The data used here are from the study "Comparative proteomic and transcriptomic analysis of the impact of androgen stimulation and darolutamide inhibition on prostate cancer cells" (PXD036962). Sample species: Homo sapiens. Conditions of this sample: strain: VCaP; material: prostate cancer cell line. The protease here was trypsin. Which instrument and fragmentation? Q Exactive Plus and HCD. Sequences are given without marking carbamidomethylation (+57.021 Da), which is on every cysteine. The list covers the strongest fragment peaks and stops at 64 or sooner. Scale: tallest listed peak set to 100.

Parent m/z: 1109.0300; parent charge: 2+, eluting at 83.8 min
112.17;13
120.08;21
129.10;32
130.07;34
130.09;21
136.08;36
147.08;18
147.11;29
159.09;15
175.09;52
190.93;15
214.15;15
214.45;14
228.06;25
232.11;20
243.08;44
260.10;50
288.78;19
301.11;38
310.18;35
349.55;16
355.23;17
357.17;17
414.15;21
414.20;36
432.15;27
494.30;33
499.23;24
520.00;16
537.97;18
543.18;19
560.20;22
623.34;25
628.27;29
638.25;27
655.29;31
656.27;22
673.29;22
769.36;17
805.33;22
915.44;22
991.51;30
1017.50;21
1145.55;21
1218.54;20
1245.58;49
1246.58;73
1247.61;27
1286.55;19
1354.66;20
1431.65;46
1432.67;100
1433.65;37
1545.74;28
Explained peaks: y10 M+1 1246.58, b2 260.10, y10 1245.58, y11 1431.65, internal GDQ 301.11, internal GDQL 414.20, imm(Y) 136.08, y2 310.18, y4 494.30, y1-H2O 129.10, b6-H2O 655.29, y1 147.11, b4 432.15, y5 623.34, b6 673.29, b6-NH3 656.27, b5 560.20, y7 915.44, b4-H2O 414.15, y1-NH3 130.09, a2 232.11, b5-NH3 543.18, internal DQL 357.17, b7-NH3 769.36, internal QLI 355.23, imm(W) 159.09
Call: GW(+15.99)GDQLIWTQTYEEALYK (more likely than not, 75%); alternatively something else (less likely, 25%)